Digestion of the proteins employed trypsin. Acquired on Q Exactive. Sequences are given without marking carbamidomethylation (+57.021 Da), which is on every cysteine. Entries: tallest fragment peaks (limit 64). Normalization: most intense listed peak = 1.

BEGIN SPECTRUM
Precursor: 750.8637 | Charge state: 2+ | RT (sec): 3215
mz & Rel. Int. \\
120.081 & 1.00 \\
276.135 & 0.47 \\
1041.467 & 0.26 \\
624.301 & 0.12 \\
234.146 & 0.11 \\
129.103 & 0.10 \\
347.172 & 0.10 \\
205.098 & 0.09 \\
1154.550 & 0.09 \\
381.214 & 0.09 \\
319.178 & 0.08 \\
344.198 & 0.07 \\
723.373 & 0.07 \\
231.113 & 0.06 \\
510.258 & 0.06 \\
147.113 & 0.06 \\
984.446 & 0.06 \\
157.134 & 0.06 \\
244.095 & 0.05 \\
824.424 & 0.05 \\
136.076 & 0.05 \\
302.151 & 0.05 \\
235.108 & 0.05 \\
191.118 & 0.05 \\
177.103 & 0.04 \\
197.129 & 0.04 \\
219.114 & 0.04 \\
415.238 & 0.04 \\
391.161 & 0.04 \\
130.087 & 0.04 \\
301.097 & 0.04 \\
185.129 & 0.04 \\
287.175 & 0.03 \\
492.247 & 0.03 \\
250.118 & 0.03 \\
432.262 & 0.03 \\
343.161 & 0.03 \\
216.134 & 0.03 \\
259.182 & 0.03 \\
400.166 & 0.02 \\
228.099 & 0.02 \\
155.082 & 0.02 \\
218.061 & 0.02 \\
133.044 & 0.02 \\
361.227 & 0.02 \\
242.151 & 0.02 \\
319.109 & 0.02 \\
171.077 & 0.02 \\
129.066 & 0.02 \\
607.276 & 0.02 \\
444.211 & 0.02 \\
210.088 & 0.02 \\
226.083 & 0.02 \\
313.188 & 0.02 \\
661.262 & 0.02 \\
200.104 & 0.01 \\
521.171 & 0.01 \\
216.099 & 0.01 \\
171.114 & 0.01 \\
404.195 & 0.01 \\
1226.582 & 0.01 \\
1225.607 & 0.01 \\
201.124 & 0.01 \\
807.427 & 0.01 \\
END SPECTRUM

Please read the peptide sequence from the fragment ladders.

Precursor record: m/z 750.8637 | charge 2+ | neutral mass 1499.713 Da.

The y ions, taken from the C-terminus, build up from water plus a proton (19.018):
y1 147.113: +128.095 = K
y2 234.146: +87.033 = S
y3 381.214: +147.068 = F
y4 510.258: +129.044 = E
y5 624.301: +114.043 = N
y6 723.373: +99.072 = V
y7 824.424: +101.051 = T
y8 984.446: +160.022 = C(+57.02)
y9 1041.467: +57.021 = G
y10 1154.550: +113.083 = L/I
Beyond the last y ion, up to the whole peptide (MH+): 346.17 = an unassigned stretch

b-ion series, N-terminus onward, starting at 1.007 (a proton):
b? 129.066: +128.059 = a gap consistent with Q, or A + G
b? 276.135: +147.069 = F
b? 347.172: +71.037 = A

Sequence with mass gaps: [gap 128.059]FALGCTVNEFSK. Mass does not tell L from I, so L stands for either.

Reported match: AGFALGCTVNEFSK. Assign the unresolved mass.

128.059 = AG (calculated 128.059)
Its calculated mass is 1499.708 Da, and the precursor gives 1499.713.

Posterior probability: 0.99
Identified fragments: {"120.08": "imm(F)", "129.07": "b2", "129.10": "y1-H2O", "130.09": "y1-NH3", "133.04": "imm(C(cam))", "147.11": "y1", "157.13": "int AL-CO", "171.11": "int LG", "177.10": "int GF-CO", "185.13": "int AL", "191.12": "int FA-CO", "201.12": "int TV", "205.10": "int GF", "216.10": "int NE-CO", "216.13": "y2-H2O", "218.06": "int GC", "219.11": "int FA", "226.08": "int NE-H2O", "234.15": "y2", "235.11": "int FS", "242.15": "int ALG", "244.10": "int NE", "276.14": "b3", "301.10": "int GCT-H2O", "319.11": "int GCT", "319.18": "a4", "343.16": "int VNE", "347.17": "b4", "381.21": "y3", "391.16": "int NEF", "404.20": "y7-NH3(2+)", "444.21": "int TVNE", "492.25": "y4-H2O", "510.26": "y4", "607.28": "y5-NH3", "624.30": "y5", "723.37": "y6", "824.42": "y7", "984.45": "y8", "1041.47": "y9", "1154.55": "y10"}